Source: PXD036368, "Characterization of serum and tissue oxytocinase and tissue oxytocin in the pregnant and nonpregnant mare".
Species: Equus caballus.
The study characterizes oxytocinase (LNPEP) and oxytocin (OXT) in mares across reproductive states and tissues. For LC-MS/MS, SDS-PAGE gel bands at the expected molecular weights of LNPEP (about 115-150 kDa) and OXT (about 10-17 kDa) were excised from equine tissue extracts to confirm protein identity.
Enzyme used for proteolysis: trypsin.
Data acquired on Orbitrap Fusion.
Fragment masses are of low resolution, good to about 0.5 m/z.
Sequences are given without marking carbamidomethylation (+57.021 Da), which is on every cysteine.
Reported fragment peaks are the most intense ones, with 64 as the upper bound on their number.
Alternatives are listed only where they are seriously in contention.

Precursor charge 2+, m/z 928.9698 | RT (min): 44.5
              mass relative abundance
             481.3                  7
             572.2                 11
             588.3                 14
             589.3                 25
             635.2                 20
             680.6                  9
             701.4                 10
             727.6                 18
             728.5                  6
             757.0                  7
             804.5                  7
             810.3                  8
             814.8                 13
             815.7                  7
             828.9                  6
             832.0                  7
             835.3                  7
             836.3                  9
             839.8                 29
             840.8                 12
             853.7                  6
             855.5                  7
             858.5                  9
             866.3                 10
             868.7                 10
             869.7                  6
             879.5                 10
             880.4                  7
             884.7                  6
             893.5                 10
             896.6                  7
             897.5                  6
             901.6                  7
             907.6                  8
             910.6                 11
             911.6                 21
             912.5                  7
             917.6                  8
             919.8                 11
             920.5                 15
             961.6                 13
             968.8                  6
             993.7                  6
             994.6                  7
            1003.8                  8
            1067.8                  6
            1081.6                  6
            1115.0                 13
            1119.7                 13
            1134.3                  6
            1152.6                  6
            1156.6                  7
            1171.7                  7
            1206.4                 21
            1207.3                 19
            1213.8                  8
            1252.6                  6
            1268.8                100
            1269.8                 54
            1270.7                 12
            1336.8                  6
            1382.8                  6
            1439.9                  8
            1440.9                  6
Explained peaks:
588.3 → y5+
701.4 → y6+ +L
961.6 → y8+ +FL
481.3 → y8++
1171.7 → y10+ +PL
1268.8 → y11+ +P
635.2 → y11++
1382.8 → y12+ +N
1439.9 → y13+ +G
589.3 → b6+
896.6 → b9+ +PPL
1156.6 → b11+ +FL
572.2 → b6-NH3+
879.5 → b9-NH3+
1252.6 → b12-NH3+
919.8 → parent-H2O++
880.4 → b9-NH3+ 13C
1440.9 → y13+ 13C
Putative peptide: CAADGNPPLFLLAENVR, 99%
Elemental formula: C81H129N23O25S
Precursor error: -0.0 ppm
Explained intensity: 36%
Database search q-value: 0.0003
Protein: Low-density lipoprotein receptor-related protein 2 (LRP2, F6ZGI6)
Residues: 4053-4069
Protein's organism: Equus caballus
Residues whose order the peaks leave open: C1-D4, P8-L9, F10-L11, A13-R17